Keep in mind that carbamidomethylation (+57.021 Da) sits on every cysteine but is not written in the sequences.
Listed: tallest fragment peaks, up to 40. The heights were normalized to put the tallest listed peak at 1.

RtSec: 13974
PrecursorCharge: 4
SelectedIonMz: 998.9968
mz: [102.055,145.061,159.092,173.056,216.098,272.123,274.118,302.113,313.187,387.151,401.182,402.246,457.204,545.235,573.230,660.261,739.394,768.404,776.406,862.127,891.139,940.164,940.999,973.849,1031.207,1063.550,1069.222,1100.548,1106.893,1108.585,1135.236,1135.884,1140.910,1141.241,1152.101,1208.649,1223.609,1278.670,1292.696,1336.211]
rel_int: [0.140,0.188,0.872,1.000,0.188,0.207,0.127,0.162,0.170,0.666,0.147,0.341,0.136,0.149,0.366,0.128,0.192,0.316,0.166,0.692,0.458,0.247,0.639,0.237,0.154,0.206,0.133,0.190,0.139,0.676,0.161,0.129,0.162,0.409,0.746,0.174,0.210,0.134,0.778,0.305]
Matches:
* [Carbamyl]-EVDWSQNTATFSPAISPTHPGEGLVLRPLCTADLNR: probable, 90%
Mods: carbamylation on the N-terminus
Elemental formula: C173H270N50O57S
Precursor mass error: +2.4 ppm
Explained intensity: 88%
Bond coverage: 17 of 35
From protein: Glucosamine 6-phosphate N-acetyltransferase (GNPNAT1, Q96EK6)
Residues: 16-51
Residues the ladder does not order: T8-A9, P13-A14, P17-H19, P20-T31, A32-D33, L34-R36
Fragment assignments:
102.055,imm E
145.061,a1
159.092,imm W
173.056,b1
216.098,internal SQ
272.123,b2
274.118,internal WS
302.113,internal DW
387.151,b3
401.182,internal VDW
402.246,y3
545.235,a4
573.230,b4
660.261,b5
739.394,y20+++
768.404,y21+++
862.127,y24+++
891.139,y25+++
940.164,y26+++
940.999,y17++
973.849,y27+++
1031.207,y29+++
1069.222,y30+++
1108.585,y20++
1135.884,b31+++
1140.910,y32+++
1141.241,y32+++ M+1
1152.101,y21++
1208.649,y22++
1292.696,y24++
1336.211,y25++

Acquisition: Species sampled: Homo sapiens. Conditions of this sample: material: cell line; strain: SNU119. Cleavage enzyme: trypsin. Fragment ions were generated by HCD.